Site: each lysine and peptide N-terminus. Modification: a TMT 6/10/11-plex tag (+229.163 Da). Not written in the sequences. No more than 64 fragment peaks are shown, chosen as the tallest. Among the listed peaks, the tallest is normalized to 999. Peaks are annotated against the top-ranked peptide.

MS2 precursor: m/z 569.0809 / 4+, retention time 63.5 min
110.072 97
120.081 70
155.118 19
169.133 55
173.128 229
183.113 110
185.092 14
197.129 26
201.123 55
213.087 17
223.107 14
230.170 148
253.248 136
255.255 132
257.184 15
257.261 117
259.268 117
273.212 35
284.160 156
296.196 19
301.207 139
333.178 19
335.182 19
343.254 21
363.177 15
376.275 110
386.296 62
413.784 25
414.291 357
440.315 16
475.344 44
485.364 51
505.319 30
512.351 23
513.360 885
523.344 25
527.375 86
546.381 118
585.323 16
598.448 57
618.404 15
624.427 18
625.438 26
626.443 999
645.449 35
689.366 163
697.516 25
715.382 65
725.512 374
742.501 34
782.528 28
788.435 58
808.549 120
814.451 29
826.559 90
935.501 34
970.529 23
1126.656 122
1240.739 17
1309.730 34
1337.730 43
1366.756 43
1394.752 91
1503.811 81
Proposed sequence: unassigned

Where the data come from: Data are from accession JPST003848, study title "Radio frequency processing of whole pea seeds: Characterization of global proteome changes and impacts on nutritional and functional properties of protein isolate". Source species: Lathyrus oleraceus subsp. oleraceus. Proteins were digested with trypsin. Recorded on Q Exactive.